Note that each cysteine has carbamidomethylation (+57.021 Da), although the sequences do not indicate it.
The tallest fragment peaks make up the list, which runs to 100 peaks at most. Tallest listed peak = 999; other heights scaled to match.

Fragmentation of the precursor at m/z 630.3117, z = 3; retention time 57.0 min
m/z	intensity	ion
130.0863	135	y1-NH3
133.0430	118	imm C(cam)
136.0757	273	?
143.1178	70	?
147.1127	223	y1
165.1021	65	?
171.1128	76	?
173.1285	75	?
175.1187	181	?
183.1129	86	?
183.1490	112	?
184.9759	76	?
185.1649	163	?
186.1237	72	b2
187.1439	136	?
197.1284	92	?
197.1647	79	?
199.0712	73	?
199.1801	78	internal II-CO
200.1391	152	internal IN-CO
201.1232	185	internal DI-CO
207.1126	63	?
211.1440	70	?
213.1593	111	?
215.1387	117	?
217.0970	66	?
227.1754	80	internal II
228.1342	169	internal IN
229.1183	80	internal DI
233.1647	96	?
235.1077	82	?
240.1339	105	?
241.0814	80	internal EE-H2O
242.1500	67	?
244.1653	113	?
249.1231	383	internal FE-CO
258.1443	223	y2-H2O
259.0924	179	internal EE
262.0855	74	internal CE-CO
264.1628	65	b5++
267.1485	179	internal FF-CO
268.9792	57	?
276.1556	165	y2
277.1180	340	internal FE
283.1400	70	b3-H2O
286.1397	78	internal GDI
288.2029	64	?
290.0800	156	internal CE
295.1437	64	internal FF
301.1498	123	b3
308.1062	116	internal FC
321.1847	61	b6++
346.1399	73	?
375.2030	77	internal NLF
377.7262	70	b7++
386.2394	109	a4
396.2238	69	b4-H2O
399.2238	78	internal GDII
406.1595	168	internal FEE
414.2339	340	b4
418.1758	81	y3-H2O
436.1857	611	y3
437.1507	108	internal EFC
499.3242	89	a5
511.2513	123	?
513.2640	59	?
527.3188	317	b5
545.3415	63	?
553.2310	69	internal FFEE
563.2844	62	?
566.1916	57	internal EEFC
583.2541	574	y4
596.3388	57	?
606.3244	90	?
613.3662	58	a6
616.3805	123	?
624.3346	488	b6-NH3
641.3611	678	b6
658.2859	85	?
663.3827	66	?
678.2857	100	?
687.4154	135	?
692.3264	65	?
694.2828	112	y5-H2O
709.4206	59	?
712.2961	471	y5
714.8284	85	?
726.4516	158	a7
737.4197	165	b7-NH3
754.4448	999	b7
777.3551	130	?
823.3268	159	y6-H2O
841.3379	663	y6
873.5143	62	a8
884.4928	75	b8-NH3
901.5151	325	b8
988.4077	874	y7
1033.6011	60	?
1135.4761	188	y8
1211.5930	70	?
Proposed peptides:
1. KGDIINLFFEEFCEK | high
Chemical formula: C87H129N19O26S
Theoretical neutral mass: 1887.9077 Da
Error: +3.0 ppm
Matched intensity: 75%
Source protein: Lysine--tRNA ligase (lysS, C7G5P4)
Protein's organism: Roseburia intestinalis
Observed mass: 1887.913 Da

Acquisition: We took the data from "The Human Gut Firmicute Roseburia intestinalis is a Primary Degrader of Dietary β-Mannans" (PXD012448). The analysed material came from Roseburia intestinalis L1-82. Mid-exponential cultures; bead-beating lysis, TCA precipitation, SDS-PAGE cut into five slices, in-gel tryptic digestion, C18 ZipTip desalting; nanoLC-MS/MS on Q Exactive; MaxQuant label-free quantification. Experimental condition: strain: L1-82; genome: PRJNA30005; medium: YCFA with 0.5% glucose; time: mid-exponential phase. The digest was prepared with trypsin. Acquired on Q Exactive with HCD.